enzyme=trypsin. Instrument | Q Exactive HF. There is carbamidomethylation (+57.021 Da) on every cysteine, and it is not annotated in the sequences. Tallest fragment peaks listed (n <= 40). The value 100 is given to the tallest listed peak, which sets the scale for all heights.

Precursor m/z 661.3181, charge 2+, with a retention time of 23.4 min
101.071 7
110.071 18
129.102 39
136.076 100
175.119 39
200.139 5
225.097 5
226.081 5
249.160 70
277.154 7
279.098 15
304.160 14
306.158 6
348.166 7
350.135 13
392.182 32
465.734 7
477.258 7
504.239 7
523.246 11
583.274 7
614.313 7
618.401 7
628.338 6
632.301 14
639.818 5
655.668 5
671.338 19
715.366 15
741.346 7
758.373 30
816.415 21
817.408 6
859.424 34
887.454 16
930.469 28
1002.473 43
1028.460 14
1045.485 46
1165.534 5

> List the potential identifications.
IYDATSGHK(carb)MR
Estimated probability: 90%
Other candidates: none

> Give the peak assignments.
  136.076 immonium Y
  249.160 a2
  1045.485 y9
  175.119 y1
  859.424 y7
  392.182 b3
  758.373 y6
  930.469 y8
  671.338 y5
  110.071 immonium H
  279.098 internal-YD
  1028.460 y9-17
  350.135 internal-YDA
  523.246 y9(2+)
  477.258 y3
  465.734 y8(2+)
  277.154 b2
  614.313 y4
  741.346 y6-17
  306.158 y2